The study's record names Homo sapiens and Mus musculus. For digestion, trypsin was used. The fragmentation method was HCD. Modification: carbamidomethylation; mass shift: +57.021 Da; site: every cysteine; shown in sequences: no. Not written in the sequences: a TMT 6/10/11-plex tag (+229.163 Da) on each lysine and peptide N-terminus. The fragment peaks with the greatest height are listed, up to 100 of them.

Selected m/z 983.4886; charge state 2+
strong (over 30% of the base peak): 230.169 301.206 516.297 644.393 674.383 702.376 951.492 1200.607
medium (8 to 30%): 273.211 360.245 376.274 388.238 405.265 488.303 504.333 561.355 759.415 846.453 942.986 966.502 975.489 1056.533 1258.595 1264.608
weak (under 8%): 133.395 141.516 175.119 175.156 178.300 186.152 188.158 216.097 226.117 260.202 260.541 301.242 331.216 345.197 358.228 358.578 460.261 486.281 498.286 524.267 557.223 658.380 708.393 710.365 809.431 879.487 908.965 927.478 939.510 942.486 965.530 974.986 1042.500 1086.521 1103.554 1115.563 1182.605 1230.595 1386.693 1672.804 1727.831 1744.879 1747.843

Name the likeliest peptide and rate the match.
ASQWPQESDM(+15.99)GQK
Confidence in the match: 0.99

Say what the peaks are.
[(376.274, "y1"), (504.333, "y2"), (561.355, "y3"), (708.393, "y4"), (1264.608, "y9"), (301.206, "b1"), (388.238, "b2"), (516.297, "b3"), (702.376, "b4"), (927.478, "b6"), (1056.533, "b7"), (1258.595, "b9"), (644.393, "y4-CH4SO"), (759.415, "y5-CH4SO"), (846.453, "y6-CH4SO"), (975.489, "y7-CH4SO"), (1103.554, "y8-CH4SO"), (1200.607, "y9-CH4SO"), (498.286, "b3-H2O"), (273.211, "a1"), (360.245, "a2"), (488.303, "a3"), (674.383, "a4"), (1230.595, "a9"), (951.492, "precursor-CH4SO²⁺"), (974.986, "precursor-NH3²⁺"), (216.097, "int. SQ"), (226.117, "int. PQ"), (557.223, "int. PQESD"), (230.169, "whole tag")]

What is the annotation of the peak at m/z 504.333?
That's y2 at m/z 504.333, in other words the last 2 residues (QK), charge 1+.

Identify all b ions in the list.
b1, b2, b3, b4, b6, b7 and b9.